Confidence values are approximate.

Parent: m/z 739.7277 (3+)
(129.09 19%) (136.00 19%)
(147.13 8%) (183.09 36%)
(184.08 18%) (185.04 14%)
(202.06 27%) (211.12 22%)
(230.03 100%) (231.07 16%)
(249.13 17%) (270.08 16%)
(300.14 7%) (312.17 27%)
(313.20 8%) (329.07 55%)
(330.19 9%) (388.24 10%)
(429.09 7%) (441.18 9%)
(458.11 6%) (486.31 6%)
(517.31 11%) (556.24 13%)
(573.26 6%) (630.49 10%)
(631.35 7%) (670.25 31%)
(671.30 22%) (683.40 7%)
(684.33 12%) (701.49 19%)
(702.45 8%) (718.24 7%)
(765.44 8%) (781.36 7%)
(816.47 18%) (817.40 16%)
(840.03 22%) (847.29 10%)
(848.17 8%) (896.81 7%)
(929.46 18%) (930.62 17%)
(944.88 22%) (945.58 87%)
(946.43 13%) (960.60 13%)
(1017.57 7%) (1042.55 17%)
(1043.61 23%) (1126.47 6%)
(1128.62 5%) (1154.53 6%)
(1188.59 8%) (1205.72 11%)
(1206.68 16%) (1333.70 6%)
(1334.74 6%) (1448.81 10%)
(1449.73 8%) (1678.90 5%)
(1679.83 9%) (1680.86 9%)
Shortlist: {"NDVPITEDQYLLDALELKK": "99%"}
PTMs: none | Molecular formula: C99H161N23O34 | Theoretical neutral mass: 2216.1576 Da | Matched intensity: 45% | Protein match: LOC100037176 protein (LOC100037176, A2VD69) | Position in protein: 188-206 | Observed mass: 2216.161 Da | Order not fixed by the main ion series: N1-D2, P4-I5, T6-E7, D13-L15, L17-K18
What each peak is:
230.03  b2
329.07  b3
202.06  a2
944.88  y16++
840.03  y14++
701.49  y6 or b12++
136.00  immonium Y
129.09  y1-H2O
816.47  y7
929.46  y8
1042.55  y9
270.08  b5++
684.33  y6-NH3
517.31  y4
1205.72  y10
1448.81  y12
630.49  y5 or y16+++
388.24  y3
147.13  y1
1188.59  y10-NH3
1449.73  y12 13C
683.40  y6-H2O
1333.70  y11
1334.74  y11 13C
1678.90  y14

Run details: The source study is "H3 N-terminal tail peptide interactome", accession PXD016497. The sample comes from Xenopus laevis. The sample: material: egg extract; extract: biotinylated H3.3 N-terminal tail peptide pull-down, streptavidin beads. Protease for the digest: trypsin. Acquired on Orbitrap Fusion with HCD. Expect fragment mass errors of up to 0.5 m/z.